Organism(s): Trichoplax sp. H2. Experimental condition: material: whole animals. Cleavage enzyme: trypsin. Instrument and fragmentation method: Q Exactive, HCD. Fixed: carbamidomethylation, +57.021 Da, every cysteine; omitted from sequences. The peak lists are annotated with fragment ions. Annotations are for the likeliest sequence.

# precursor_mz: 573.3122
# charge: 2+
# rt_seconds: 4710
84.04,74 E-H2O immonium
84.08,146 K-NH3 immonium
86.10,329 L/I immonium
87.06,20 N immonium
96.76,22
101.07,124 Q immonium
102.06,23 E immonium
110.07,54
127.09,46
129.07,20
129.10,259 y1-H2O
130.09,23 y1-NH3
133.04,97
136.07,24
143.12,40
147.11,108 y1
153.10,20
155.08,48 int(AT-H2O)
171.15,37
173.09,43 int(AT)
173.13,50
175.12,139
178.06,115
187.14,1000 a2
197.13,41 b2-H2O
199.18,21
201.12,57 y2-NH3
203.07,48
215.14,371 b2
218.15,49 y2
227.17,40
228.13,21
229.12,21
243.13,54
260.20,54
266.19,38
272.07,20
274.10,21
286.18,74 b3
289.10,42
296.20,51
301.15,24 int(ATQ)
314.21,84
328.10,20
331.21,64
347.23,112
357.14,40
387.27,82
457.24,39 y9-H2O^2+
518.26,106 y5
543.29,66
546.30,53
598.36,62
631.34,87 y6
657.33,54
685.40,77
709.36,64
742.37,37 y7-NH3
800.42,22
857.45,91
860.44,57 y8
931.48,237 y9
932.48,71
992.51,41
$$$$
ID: TIATQIGNEAK (0.99)
PTMs: none
Formula: C48H84N14O18
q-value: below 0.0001
From protein: Prominin-1 (TRIADDRAFT_58607, B3S359)
Position in protein: 746-756
Neutral mass: 1144.610 Da
Stretches of unproven order: T1-I2, T4-Q5, G7-E9